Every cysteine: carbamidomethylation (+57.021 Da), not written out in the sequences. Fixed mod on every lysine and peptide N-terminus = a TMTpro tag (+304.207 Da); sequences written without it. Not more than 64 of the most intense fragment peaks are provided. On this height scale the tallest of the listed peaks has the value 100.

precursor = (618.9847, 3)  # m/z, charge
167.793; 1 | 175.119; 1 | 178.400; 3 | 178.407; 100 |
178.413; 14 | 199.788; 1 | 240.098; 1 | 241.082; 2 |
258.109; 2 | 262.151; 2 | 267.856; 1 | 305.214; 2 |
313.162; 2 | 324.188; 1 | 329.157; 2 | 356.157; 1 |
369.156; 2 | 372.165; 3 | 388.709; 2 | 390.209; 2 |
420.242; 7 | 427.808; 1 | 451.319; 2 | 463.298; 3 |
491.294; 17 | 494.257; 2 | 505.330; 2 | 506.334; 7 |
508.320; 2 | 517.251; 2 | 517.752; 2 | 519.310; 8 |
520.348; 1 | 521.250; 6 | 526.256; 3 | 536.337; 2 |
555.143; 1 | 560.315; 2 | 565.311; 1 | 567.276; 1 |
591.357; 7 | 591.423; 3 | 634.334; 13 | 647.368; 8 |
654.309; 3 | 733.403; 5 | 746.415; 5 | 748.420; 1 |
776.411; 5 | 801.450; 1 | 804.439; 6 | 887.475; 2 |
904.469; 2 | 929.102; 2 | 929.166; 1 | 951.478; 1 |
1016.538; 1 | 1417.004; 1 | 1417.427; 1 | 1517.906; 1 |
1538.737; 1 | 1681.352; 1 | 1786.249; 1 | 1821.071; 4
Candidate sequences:
1) DVQEQM[+15.9949]AVLMQSR [secure]
PTMs: oxidation on M6 | Calculated monoisotopic mass: 1853.9300 Da | Mass error: +1.2 ppm | Share of listed intensity explained: 24% | Cleavages seen: 12 of 12 | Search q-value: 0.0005 | Protein: Rab GTPase-binding effector protein 1 (RABEP1, Q15276) | Protein's organism: Homo sapiens | Order not shown by the fragments: none
Labelled peaks:
mz,ion
175.12,y1
262.15,y2
390.21,y3
521.25,y4
634.33,y5
733.40,y6
804.44,y7
951.48,y8
420.24,b1
519.31,b2
647.37,b3
776.41,b4
904.47,b5
887.48,y8-64
748.42,a4
305.21,tag ion

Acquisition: The specimen is from Homo sapiens. Conditions of this sample: strain: HCT116; material: cell lysate; extract: soluble fraction after 48-58 °C heat gradient; multiplexed treatments: water control, O-acetyl-ADP-ribose, ADP-ribose, nicotinamide, NAD, AMP (1 mM each). enzyme=trypsin. The instrument was Orbitrap Fusion Lumos, and the fragmentation method was HCD.